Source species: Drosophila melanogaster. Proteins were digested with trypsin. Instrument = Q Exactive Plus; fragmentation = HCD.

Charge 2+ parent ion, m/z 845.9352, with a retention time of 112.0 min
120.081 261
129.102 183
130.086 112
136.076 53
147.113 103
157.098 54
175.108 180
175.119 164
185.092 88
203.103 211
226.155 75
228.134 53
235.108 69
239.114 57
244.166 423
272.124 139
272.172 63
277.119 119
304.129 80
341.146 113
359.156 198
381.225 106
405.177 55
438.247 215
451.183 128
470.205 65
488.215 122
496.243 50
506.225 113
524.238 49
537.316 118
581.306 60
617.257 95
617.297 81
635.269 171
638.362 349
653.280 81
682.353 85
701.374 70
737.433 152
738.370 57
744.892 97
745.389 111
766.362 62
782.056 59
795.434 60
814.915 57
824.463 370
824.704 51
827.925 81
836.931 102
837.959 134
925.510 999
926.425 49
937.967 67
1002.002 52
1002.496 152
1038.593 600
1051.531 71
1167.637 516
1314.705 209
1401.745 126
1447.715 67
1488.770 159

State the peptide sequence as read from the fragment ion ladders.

The neutral mass calculated from the precursor m/z 845.9352 and charge 2+ is 1689.856 Da.

Here is the y series, read from the C-terminus and starting from water plus a proton (19.018):
y1 147.113: +128.095 = K
y2 244.166: +97.053 = P
y3 381.225: +137.059 = H
y4 438.247: +57.022 = G
y5 537.316: +99.069 = V
y6 638.362: +101.046 = T
y7 737.433: +99.071 = V
y8 824.463: +87.030 = S
y9 925.510: +101.047 = T
y10 1038.593: +113.083 = L/I
y11 1167.637: +129.044 = E
y12 1314.705: +147.068 = F
y13 1401.745: +87.040 = S
y14 1488.770: +87.025 = S
The last y ion falls 202.09 short of MH+, which corresponds to possibly A + M, or T + T

b ladder, read from the N-terminal end, beginning with a proton (1.007):
b2 203.103: +202.096 = possibly A + M, or T + T
b ion 524.238: +321.135 = an unresolved gap
b ion 653.280: +129.042 = E
b ion 766.362: +113.082 = L/I
b ion 1447.715: +681.353 = an unresolved gap
Remainder from the last b ion to MH+ minus water: 225.14 = possibly K + P

Combined: <202.096>SSFELTSVTVGHPK. These steps give only the mass of each gap. Each L may be isoleucine.

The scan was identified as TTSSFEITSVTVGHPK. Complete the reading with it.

The gap of 202.096 is TT, calculated 202.095.
Calculated mass 1689.857 Da; observed 1689.856 Da.

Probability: 0.99
Identified fragments:
147.113,y(1) +K
244.166,y(2) +P
381.225,y(3) +H
438.247,y(4) +G
537.316,y(5) +V
638.362,y(6) +T
737.433,y(7) +V
824.463,y(8) +S
925.510,y(9) +T
1038.593,y(10) +I
1167.637,y(11) +E
1314.705,y(12) +F
1401.745,y(13) +S
701.374,y(13)^2
1488.770,y(14) +S
744.892,y(14)^2
203.103,b(2) +TT
524.238,b(5) +SSF
653.280,b(6) +E
766.362,b(7) +I
1447.715,b(14)
129.102,y(1)-H2O
130.086,y(1)-NH3
226.155,y(2)-H2O
185.092,b(2)-H2O
272.124,b(3)-H2O
359.156,b(4)-H2O
506.225,b(5)-H2O
635.269,b(6)-H2O
175.108,a(2)
496.243,a(5)
738.370,a(7)
836.931,prec-H2O^2
157.098,internal-VG
235.108,internal-SF
277.119,internal-FE
451.183,internal-SSFE
120.081,imm(F)
745.389,y(14)^2 isotope